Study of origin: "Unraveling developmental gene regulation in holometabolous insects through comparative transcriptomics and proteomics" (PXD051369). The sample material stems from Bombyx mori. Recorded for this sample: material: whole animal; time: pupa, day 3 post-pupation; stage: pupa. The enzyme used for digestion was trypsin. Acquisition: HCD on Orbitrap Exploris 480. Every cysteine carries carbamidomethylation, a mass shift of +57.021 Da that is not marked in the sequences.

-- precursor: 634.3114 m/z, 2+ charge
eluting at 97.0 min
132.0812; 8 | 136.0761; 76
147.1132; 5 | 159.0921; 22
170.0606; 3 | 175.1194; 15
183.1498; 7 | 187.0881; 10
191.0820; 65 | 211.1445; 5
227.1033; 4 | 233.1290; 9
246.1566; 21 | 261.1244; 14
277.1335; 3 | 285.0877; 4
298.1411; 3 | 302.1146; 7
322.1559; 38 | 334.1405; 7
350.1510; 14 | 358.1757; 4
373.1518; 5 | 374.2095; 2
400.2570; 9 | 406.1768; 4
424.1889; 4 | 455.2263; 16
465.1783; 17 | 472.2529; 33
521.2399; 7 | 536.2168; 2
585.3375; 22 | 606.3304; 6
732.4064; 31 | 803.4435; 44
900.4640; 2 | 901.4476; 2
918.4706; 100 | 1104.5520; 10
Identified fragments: 175.1194 y1, 246.1566 y2, 472.2529 y4, 585.3375 y5, 732.4064 y6, 803.4435 y7, 918.4706 y8, 1104.5520 y9, 350.1510 b2, 465.1783 b3, 536.2168 b4, 358.1757 y3-17, 455.2263 y4-17, 900.4640 y8-18, 901.4476 y8-17, 322.1559 a2, 183.1498 internal-LP-28, 211.1445 internal-LP, 227.1033 internal-PE, 298.1411 internal-PEA, 302.1146 internal-WD, 334.1405 internal-DAF, 373.1518 internal-WDA, 136.0761 Imm-Y, 159.0921 Imm-W
Sequence: YWDAFLPEAR (prob. 99%)
Modifications: none; Elemental formula: C61H82N14O16; Mass error: +3.9 ppm; Intensity explained: 77%; Backbone bonds with an ion: 8 of 9; Precursor neutral mass: 1266.608 Da; Residues the ladder does not order: P7-E8